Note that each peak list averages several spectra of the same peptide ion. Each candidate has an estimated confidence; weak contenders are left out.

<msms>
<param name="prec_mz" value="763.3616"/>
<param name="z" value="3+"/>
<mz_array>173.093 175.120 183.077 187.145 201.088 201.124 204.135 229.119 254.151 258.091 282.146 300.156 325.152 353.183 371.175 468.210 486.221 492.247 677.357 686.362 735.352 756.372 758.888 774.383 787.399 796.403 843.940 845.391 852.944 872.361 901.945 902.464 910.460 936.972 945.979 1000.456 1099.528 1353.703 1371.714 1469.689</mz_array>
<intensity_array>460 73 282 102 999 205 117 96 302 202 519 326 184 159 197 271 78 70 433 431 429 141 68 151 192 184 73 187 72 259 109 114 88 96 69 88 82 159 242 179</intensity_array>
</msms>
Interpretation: EAVADIGYPC[+57.0215]IVKPVMS[+79.9663]SSGK
Confidence in the match: weak
Could also be: EAVADIGYPC[+57.0215]IVKPVMSS[+79.9663]SGK - very weak; EAVADIGYPC[+57.0215]IVKPVMSSS[+79.9663]GK - very weak
These differ only in where the modification sits.
Peak labels (top candidate):
173.093  a(2)
183.077  b(2)-H2O
201.088  b(2)
201.124  DI-CO internal
204.135  y(2)
229.119  DI internal
258.091  PC[+57.0215] internal
282.146  b(3)-H2O
300.156  b(3)
353.183  b(4)-H2O
371.175  PC[+57.0215]I internal
468.210  b(5)-H2O
486.221  b(5)
686.362  y(13)-H3PO4^2
735.352  y(13)^2
774.383  y(8)-H3PO4
796.403  y(15)-H3PO4^2
845.391  y(15)^2
852.944  y(16)-H3PO4^2
872.361  y(8)
910.460  y(17)-H3PO4^2
945.979  y(18)-H3PO4^2
1000.456  y(9)
1099.528  y(10)
1371.714  y(13)-H3PO4
1469.689  y(13)

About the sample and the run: Organism(s): Escherichia coli. Fragmentation: HCD.